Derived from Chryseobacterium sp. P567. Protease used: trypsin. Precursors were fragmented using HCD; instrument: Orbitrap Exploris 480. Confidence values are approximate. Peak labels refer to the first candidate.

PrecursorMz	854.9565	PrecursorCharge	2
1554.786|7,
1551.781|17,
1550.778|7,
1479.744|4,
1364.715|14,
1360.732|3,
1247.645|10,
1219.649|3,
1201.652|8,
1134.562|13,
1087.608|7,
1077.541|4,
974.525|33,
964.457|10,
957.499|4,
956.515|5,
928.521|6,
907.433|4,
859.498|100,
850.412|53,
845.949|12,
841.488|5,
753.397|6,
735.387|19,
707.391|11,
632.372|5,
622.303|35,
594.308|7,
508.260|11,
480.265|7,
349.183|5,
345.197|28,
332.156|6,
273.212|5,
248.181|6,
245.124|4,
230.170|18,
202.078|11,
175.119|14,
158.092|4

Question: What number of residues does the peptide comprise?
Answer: Peptide length = 14 residues.

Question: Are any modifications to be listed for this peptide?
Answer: The answer is yes: a TMT 6/10/11-plex tag on the N-terminus, deamidation on N1 and deamidation on N5.

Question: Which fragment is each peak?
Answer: 175.119 = y1 | 349.183 = y3 | 632.372 = y6 | 859.498 = y9 | 974.525 = y10 | 1087.608 = y11 | 1201.652 = y12 | 1364.715 = y13 | 345.197 = b1 | 508.260 = b2 | 622.303 = b3 | 735.387 = b4 | 850.412 = b5 | 907.433 = b6 | 964.457 = b7 | 1077.541 = b8 | 1134.562 = b9 | 1247.645 = b10 | 1360.732 = b11 | 158.092 = y1-NH3 | 245.124 = y2-NH3 | 332.156 = y3-NH3 | 841.488 = y9-H2O | 956.515 = y10-H2O | 957.499 = y10-NH3 | 480.265 = a2 | 594.308 = a3 | 707.391 = a4 | 1219.649 = a10 | 845.949 = parent-H2O++ | 230.170 = whole tag

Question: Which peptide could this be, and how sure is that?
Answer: (tmt)-N(deam)YNIN(deam)GGIGLISSR, high

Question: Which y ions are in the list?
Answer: y1, y3, y6, y9, y10, y11, y12 and y13.